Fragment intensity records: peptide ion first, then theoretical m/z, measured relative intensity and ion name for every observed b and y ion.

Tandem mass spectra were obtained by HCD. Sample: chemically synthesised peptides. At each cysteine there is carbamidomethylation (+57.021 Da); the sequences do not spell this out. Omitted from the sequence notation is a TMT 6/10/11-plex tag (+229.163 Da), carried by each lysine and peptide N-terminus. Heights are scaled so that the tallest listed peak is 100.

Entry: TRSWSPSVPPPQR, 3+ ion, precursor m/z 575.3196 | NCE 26
565.811;100 b(8) 2+
594.336;72 y(5)
297.672;43 y(5) 2+
175.119;24 y(1)
775.420;22 b(12) 2+
516.277;19 b(7) 2+
1130.616;18 b(8)
424.235;15 b(5) 2+
497.283;13 y(4)
614.338;13 b(9) 2+
877.489;10 y(8)
439.248;6 y(8) 2+
693.404;5 y(6)
287.679;4 b(3) 2+
400.230;4 y(3)
662.864;4 b(10) 2+
780.436;4 y(7)
847.462;4 b(5)
244.163;3 b(2) 2+
249.145;3 y(4) 2+
1031.547;3 b(7)
347.206;2 y(6) 2+
380.719;2 b(4) 2+
472.761;2 b(6) 2+
711.391;2 b(11) 2+
964.521;2 y(9)
1150.600;2 y(10)

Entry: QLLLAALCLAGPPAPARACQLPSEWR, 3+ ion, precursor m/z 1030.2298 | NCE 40
358.229;100 b(1)
584.397;79 b(3)
471.313;74 b(2)
361.198;71 y(2)
175.119;55 y(1)
697.481;52 b(4)
768.518;50 b(5)
839.555;50 b(6)
674.326;30 y(5)
952.639;25 b(7)
1196.604;21 y(22) 2+
1253.146;21 y(23) 2+
1309.688;18 y(24) 2+
1112.670;17 b(8)
1146.536;17 y(9)
1161.086;16 y(21) 2+
868.438;14 y(15) 2+
1366.230;14 y(25) 2+
1125.567;11 y(20) 2+
896.949;10 y(16) 2+
932.468;10 y(17) 2+
787.410;9 y(6)
1069.025;9 y(19) 2+
1457.785;7 b(25) 2+
915.468;6 y(7)
1225.754;6 b(9)

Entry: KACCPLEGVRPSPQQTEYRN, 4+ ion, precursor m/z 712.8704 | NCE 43
489.767;100 b(4) 2+
452.225;57 y(3)
687.867;47 b(8) 2+
594.835;45 b(6) 2+
409.752;39 b(3) 2+
680.369;29 b(14) 3+
1219.570;27 y(10)
294.218;23 b(1) 2+
737.402;21 b(9) 2+
766.384;19 y(13) 2+
1035.485;19 y(8)
329.736;18 b(2) 2+
723.055;16 b(15) 3+
133.061;14 y(1)
587.428;14 b(1)
605.332;14 b(12) 3+
538.293;13 b(5) 2+
935.974;13 y(16) 2+
682.315;11 y(5)
810.374;11 y(6)
289.162;10 y(2)
543.971;10 b(10) 3+
815.452;9 b(10) 2+
1020.050;8 b(14) 2+
1122.517;8 y(9)
830.906;7 y(14) 2+
658.465;6 b(2)
799.752;6 b(17) 3+
938.433;6 y(7)
978.526;5 b(4)
518.246;4 y(8) 2+
756.738;4 b(16) 3+
610.289;3 y(10) 2+
818.496;3 b(3)
1015.989;3 y(17) 2+

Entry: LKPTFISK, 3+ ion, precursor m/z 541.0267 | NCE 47
463.308;100 y(2)
343.254;81 b(1)
376.276;49 y(1)
921.561;44 y(6)
350.760;36 b(2) 2+
576.392;34 y(3)
449.810;32 b(4) 2+
523.344;23 b(5) 2+
723.460;22 y(4)
700.512;17 b(2)
824.508;10 y(5)
639.913;7 y(7) 2+
579.886;4 b(6) 2+
1045.681;4 b(5)
399.286;3 b(3) 2+
898.613;3 b(4)
623.402;2 b(7) 2+

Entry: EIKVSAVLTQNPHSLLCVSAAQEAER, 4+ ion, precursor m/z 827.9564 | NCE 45
593.384;100 b(7) 2+
543.850;86 b(6) 2+
649.926;58 b(8) 2+
175.119;32 y(1)
508.331;32 b(5) 2+
700.450;27 b(9) 2+
821.501;24 b(11) 2+
1120.505;23 y(10)
861.406;19 y(8)
764.479;18 b(10) 2+
1233.589;17 y(11)
1433.705;16 y(13)
359.213;14 b(1)
375.199;12 y(3)
415.281;12 b(3) 2+
464.815;10 b(4) 2+
960.474;10 y(9)
1346.673;10 y(12)
472.297;8 b(2)
774.374;7 y(7)
1086.692;7 b(6)
703.337;6 y(6)
1185.761;6 b(7)
928.623;5 b(4)
829.555;4 b(3)
504.241;3 y(4)
1015.655;3 b(5)
1298.845;3 b(8)
1570.764;3 y(14)
626.040;2 b(13) 3+
632.300;2 y(5)
655.051;2 b(14) 3+
1399.892;2 b(9)
1667.817;2 y(15)

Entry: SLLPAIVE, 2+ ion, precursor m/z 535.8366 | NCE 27
824.544;100 b(6)
711.460;81 b(5)
247.129;32 y(2)
543.370;22 b(3)
148.060;11 y(1)
923.613;8 b(7)
430.286;2 b(2)
528.303;2 y(5)

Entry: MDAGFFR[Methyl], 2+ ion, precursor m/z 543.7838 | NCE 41
189.135;100 y(1)
604.296;83 b(4)
611.330;74 y(5)
476.238;55 b(2)
751.365;34 b(5)
547.275;19 b(3)
361.211;18 b(1)
726.357;13 y(6)
336.203;8 y(2)
540.293;7 y(4)
898.433;4 b(6)
483.271;3 y(3)

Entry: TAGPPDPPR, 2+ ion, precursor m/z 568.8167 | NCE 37
369.224;100 y(3)
768.409;65 b(6)
175.119;22 y(1)
459.276;15 b(3)
402.255;11 b(2)
331.218;9 b(1)
272.172;3 y(2)
556.329;2 b(4)
806.416;1 y(8)

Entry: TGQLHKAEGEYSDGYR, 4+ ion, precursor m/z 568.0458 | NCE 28
516.298;100 b(3)
395.204;98 y(3)
629.382;93 b(4)
375.238;75 b(6) 3+
752.367;66 y(11) 2+
503.952;51 b(10) 3+
441.931;49 b(8) 3+
946.390;45 y(8)
597.263;44 y(5)
383.724;43 b(5) 2+
398.917;43 b(7) 3+
760.326;35 y(6)
1146.470;31 y(10)
820.897;28 y(12) 2+
460.938;26 b(9) 3+
175.119;25 y(1)
755.425;20 b(10) 2+
1075.433;19 y(9)
510.231;17 y(4)
388.239;16 b(2)
562.353;15 b(6) 2+
625.660;14 b(13) 3+
547.600;12 y(12) 3+
558.307;12 b(11) 3+
662.393;10 b(8) 2+
889.369;9 y(7)
690.904;8 b(9) 2+
597.872;6 b(7) 2+
331.218;5 b(1)
644.667;5 b(14) 3+
587.318;4 b(12) 3+
766.441;4 b(5)
877.439;4 y(13) 2+
699.021;3 b(15) 3+
966.497;3 b(14) 2+
338.182;2 y(2)
380.667;2 y(6) 2+
585.295;2 y(13) 3+
836.957;2 b(11) 2+
937.986;2 b(13) 2+
299.135;1 y(5) 2+
646.988;1 y(15) 3+
880.473;1 b(12) 2+
969.979;1 y(15) 2+

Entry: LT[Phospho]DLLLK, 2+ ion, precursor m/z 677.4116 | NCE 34
715.528;100 y(4)
376.276;94 y(1)
830.555;86 y(5)
343.254;63 b(1)
489.360;60 y(2)
639.295;56 b(3)
602.444;50 y(3)
524.268;27 b(2)
865.463;19 b(5)
752.379;17 b(4)
978.547;9 b(6)

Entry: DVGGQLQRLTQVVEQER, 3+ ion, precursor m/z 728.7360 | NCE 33
175.119;100 y(1)
686.367;99 b(5)
920.505;96 y(16) 2+
713.404;92 b(11) 2+
762.938;67 b(12) 2+
345.197;63 b(1)
988.506;57 y(8)
432.220;47 y(3)
1101.590;46 y(9)
876.994;41 b(14) 2+
799.451;40 b(6)
558.308;35 b(4)
812.473;35 b(13) 2+
759.400;32 y(6)
660.331;31 y(5)
887.458;31 y(7)
542.309;26 b(8) 2+
501.287;25 b(3)
870.971;25 y(15) 2+
1005.544;25 b(16) 2+
444.266;24 b(2)
927.510;24 b(7)
561.263;22 y(4)
649.375;17 b(10) 2+
941.023;15 b(15) 2+
304.162;10 y(2)
749.920;7 y(12) 2+
842.460;6 y(14) 2+
598.851;5 b(9) 2+
629.349;5 y(10) 2+
693.378;5 y(11) 2+
1083.611;5 b(8)
813.950;3 y(13) 2+
1425.801;3 b(11)
1683.914;3 y(14)
1297.743;2 b(10)
1524.870;2 b(12)

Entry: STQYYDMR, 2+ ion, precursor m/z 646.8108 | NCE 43
306.159;100 y(2)
175.119;35 y(1)
546.308;19 b(3)
317.202;9 b(1)
418.250;8 b(2)
709.372;8 b(4)
987.462;6 b(6)
872.435;2 b(5)
421.186;1 y(3)
747.313;1 y(5)

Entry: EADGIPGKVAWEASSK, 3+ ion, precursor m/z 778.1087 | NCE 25
894.525;100 y(13) 2+
809.472;71 y(11) 2+
545.277;57 b(3)
698.914;43 b(10) 2+
715.382;43 b(5)
856.475;43 b(12) 2+
376.276;29 y(1)
621.377;29 y(4)
663.395;29 b(9) 2+
750.419;29 y(5)
936.499;29 y(6)
613.861;14 b(8) 2+
791.953;14 b(11) 2+
891.993;14 b(13) 2+
935.509;14 b(14) 2+
987.557;14 y(15) 2+
1007.536;14 y(7)